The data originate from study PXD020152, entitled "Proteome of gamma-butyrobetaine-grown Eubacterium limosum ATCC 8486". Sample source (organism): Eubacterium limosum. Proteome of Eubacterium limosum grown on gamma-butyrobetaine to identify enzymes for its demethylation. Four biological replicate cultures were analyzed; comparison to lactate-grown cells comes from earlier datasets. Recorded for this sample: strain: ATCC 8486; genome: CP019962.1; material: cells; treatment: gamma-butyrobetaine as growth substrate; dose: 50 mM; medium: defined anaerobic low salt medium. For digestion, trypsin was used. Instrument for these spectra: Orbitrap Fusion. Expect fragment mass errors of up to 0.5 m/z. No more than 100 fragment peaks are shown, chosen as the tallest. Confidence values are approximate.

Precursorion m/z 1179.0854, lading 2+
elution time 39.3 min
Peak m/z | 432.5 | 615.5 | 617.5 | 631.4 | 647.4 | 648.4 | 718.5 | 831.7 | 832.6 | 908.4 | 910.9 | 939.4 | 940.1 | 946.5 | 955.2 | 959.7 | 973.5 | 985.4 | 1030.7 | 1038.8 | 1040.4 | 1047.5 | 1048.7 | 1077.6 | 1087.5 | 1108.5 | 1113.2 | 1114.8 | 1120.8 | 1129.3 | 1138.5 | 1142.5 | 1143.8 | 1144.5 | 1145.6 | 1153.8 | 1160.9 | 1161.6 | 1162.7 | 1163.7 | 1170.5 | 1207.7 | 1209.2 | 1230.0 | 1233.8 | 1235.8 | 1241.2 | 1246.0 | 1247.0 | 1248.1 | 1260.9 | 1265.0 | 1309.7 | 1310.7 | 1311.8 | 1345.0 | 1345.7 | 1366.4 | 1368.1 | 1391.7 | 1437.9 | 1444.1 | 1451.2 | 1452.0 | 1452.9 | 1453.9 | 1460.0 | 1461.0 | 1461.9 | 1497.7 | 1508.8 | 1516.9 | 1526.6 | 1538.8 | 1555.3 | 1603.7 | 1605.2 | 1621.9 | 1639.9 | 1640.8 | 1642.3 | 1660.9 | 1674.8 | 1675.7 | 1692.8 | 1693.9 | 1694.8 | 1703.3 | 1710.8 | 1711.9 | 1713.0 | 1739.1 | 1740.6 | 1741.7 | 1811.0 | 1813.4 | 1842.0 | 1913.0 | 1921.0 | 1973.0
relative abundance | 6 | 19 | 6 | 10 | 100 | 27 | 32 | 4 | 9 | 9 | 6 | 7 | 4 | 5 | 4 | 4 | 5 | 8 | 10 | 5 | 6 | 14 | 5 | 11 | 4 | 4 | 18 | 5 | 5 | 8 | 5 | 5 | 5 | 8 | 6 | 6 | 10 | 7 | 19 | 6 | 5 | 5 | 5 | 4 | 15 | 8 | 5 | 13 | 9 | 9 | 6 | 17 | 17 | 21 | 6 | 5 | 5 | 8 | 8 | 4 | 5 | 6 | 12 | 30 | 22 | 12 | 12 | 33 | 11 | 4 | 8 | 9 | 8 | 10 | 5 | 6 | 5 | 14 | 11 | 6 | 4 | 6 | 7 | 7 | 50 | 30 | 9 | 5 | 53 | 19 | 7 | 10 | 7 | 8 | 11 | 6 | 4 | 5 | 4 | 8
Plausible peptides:
#1 IATVYASNDLFDTDLAPLFDR (99%)
Precursor error: -1.0 ppm; Intensity explained: 45%; Neutral mass: 2356.156 Da
Fragment matches: y5 647.4, y6 718.5, y7 831.7, y8 946.5, y9 1047.5, y10 1162.7, y11 1309.7, y15 1739.1, y17 1973.0, b12 1310.7, b14 1526.6, b15 1639.9, b16 1710.8, b18 1921.0, y10-H2O 1144.5, b14-H2O 1508.8, b15-H2O 1621.9, b16-H2O 1692.8, b10-H2O or y9-NH3 1030.7, y5 M+1 648.4, y10 M+1 1163.7, b12 M+1 1311.8, b15 M+1 1640.8, b16-H2O M+1 1693.9, b16 M+1 1711.9